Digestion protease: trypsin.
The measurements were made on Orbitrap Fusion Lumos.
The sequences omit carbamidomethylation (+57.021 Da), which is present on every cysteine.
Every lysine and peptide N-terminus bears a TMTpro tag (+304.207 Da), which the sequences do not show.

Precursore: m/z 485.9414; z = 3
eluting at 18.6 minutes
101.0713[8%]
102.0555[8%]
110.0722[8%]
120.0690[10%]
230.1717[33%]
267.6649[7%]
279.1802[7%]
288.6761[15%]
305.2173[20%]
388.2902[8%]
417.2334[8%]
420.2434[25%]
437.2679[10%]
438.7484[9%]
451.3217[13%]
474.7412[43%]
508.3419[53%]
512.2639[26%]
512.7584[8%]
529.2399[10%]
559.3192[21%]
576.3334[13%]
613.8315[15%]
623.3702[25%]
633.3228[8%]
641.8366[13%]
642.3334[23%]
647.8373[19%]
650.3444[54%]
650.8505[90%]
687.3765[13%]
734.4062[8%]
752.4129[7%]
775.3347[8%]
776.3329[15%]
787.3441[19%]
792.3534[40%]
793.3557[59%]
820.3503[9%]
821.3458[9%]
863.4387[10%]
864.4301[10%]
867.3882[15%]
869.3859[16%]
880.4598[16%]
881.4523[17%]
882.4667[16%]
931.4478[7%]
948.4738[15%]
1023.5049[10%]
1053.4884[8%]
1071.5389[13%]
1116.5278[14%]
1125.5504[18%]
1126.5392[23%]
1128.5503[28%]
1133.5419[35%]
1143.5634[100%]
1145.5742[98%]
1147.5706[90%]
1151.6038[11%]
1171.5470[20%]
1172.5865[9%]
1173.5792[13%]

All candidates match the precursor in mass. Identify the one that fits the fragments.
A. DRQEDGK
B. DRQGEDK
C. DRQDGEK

Candidate A: DRQEDGK.

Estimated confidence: near certain, 99%
Peaks accounted for: 101.07 Imm-Q | 102.06 Imm-E | 288.68 b2++ | 305.22 cleaved tag | 420.24 b1 | 451.32 y1 | 474.74 b5++ | 508.34 y2 | 529.24 int RQED | 559.32 b2-NH3 | 623.37 y3 | 687.38 b3-NH3 | 734.41 y4-H2O | 752.41 y4 | 863.44 y5-NH3 | 931.45 b5-NH3 | 948.47 b5